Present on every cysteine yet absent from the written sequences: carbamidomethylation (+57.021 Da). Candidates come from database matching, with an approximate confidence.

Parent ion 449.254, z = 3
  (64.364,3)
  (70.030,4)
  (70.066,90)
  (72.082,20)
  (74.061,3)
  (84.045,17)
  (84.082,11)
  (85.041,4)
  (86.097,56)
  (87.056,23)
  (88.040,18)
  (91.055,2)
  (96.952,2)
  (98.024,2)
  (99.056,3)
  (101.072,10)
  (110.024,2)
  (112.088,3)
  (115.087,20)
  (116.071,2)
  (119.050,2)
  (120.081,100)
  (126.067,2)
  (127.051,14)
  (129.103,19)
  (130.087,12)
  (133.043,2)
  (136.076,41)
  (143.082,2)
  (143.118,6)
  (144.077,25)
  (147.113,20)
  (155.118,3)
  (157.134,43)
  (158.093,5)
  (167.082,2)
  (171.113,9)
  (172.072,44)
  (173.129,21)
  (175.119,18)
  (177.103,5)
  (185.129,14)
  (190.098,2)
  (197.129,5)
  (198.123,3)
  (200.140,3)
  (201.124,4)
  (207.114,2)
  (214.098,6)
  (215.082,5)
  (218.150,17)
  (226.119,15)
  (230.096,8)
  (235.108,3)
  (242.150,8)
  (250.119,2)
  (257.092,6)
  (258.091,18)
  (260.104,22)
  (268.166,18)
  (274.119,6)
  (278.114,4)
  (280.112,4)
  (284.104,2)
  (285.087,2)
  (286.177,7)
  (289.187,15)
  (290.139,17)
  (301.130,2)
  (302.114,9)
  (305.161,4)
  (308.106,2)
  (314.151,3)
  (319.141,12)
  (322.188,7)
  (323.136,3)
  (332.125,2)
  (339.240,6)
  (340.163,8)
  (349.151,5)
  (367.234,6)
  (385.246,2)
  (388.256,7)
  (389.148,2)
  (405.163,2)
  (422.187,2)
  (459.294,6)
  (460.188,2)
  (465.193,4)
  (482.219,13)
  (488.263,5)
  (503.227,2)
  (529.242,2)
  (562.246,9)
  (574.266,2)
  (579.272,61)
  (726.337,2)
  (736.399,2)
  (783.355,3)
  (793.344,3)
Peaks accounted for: 70.07 P immonium; 86.10 L/I immonium; 157.13 a2; 136.08 Y immonium; 87.06 N immonium; 72.08 V immonium; 147.11 y1; 129.10 y1-H2O; 268.17 b3-H2O; 84.05 Q-NH3 immonium; 218.15 y2; 289.19 y3; 185.13 b2; 130.09 y1-NH3; 84.08 K-NH3 immonium; 101.07 Q immonium; 242.15 int AVA; 340.16 int PQN; 388.26 y4; 286.18 b3; 459.29 y5; 367.23 b4-H2O; 349.15 int NYA; 201.12 y2-NH3; 200.14 y2-H2O; 74.06 y1++; 503.23 int PQNY; 736.40 y7; 385.25 b4; 574.27 int PQNYA
Best match: ALTVPQNYAVAAK (confidence 99%)
Elemental formula: C61H100N16O18 | Calculated monoisotopic mass: 1344.7402 Da | Share of listed intensity explained: 44% | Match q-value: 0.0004
Probable second peptide in the scan: NGFPCFR (2+), giving 172.07 b2; 175.12 y1; 319.14 b3; 322.19 y2; 482.22 y3; 579.27 y4; 726.34 y5

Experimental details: Protease for the digest: trypsin. Fragmentation used: HCD.